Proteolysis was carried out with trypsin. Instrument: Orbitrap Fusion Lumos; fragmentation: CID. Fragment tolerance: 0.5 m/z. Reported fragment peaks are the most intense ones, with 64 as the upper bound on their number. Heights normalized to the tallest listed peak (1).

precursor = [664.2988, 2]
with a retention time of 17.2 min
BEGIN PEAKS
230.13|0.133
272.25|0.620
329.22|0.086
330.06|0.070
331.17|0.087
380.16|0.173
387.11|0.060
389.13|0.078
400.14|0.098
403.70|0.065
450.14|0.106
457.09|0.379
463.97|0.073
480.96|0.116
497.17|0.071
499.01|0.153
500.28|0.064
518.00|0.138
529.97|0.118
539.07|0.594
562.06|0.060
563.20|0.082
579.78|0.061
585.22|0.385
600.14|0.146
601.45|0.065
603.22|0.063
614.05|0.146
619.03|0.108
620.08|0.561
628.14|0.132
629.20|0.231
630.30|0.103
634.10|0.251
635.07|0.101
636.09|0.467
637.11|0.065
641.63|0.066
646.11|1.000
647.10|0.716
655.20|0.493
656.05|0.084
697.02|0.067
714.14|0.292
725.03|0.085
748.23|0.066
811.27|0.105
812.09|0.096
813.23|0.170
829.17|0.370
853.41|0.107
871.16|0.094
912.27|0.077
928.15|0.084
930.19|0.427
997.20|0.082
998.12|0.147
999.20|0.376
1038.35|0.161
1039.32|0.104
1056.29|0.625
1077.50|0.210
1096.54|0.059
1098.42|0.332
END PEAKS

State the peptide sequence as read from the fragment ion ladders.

The precursor ion at m/z 664.2988 carries charge 2+, so its neutral mass is 1326.583 Da.

We read the y series from the C-terminus, starting from water plus a proton (19.018):
y2 272.25: +253.23 = possibly P + R
y3 400.14: +127.89 = K/Q
y4 457.09: +56.95 = G
y5 585.22: +128.13 = K/Q
y6 714.14: +128.92 = E
y7 829.17: +115.03 = D
y8 930.19: +101.02 = T
y9 1077.50: +147.31 = F
The last y ion falls 250.09 short of MH+, which corresponds to possibly H + L/I, or S + Y

b series (read from the N-terminus; start 1.007, a proton):
b? 499.01: +498.00 = unidentified residues
b? 614.05: +115.04 = D
b? 871.16: +257.11 = possibly A + W, or E + K/Q, or R + T
b? 928.15: +56.99 = G
b? 1056.29: +128.14 = K/Q
The last b ion falls 253.29 short of MH+ minus water, which corresponds to possibly P + R

The steps fix [250.09]FTDE(K/Q)G(K/Q)[253.23], where a mass stands for residues that they leave open.

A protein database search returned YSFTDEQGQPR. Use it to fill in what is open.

YS accounts for the 250.09 gap (calc. 250.095).
PR accounts for the 253.23 gap (calc. 253.154).
Whole peptide: calculated 1326.584 Da, measured 1326.583.

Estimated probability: 99%
Ion assignments:
m/z 272.25: y2
m/z 400.14: y3
m/z 457.09: y4
m/z 585.22: y5
m/z 714.14: y6
m/z 829.17: y7
m/z 930.19: y8
m/z 1077.50: y9
m/z 539.07: y9++
m/z 499.01: b4
m/z 614.05: b5
m/z 871.16: b7
m/z 928.15: b8
m/z 1056.29: b9
m/z 697.02: y6-NH3
m/z 811.27: y7-H2O
m/z 912.27: y8-H2O
m/z 380.16: b3-H2O
m/z 480.96: b4-H2O
m/z 725.03: b6-H2O
m/z 1038.35: b9-H2O
m/z 655.20: parent-H2O++
m/z 1039.32: b9-H2O isotope